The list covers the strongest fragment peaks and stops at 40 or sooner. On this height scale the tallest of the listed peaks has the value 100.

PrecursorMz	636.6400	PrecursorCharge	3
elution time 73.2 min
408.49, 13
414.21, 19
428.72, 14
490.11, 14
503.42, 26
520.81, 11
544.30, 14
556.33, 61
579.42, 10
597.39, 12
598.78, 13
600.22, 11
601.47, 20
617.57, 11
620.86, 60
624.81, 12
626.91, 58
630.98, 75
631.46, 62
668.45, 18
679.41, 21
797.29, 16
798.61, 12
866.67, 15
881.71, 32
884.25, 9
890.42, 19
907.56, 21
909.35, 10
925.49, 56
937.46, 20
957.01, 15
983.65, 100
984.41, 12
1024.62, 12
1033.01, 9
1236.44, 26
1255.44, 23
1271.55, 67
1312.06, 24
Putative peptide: KVGHEYLGVQEADGYDK [confident]
Mods: none; Molecular formula: C84H126N22O29; Theoretical neutral mass: 1906.9061 Da; Mass error: -4.2 ppm; Intensity explained: 47%; Backbone bonds with an ion: 8 of 16; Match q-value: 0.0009; Protein: Sulfurtransferase TusA-like domain-containing protein (dnl_49540, A0A975BC05); Residues: 60-76; Neutral mass: 1906.898 Da
Fragment assignments: [(983.65, "b9"), (630.98, "precursor-H2O³⁺"), (556.33, "b10²⁺"), (620.86, "b11²⁺"), (925.49, "y8"), (881.71, "b16²⁺"), (679.41, "y12²⁺"), (890.42, "y16²⁺"), (668.45, "y6"), (797.29, "y7"), (597.39, "y5"), (1024.62, "y9"), (579.42, "y5-H2O")]

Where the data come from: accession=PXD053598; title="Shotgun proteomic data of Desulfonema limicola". Species: Desulfonema limicola str. Jadebusen. Conditions of this sample: strain: Jadebusen; material: cells; extract: whole-cell urea/thiourea lysate, tryptic in-solution digest (shotgun). Proteins were subjected to digestion with trypsin. Recorded on Bruker Daltonics amaZon series. MS2 resolution: low (0.5 m/z tolerance).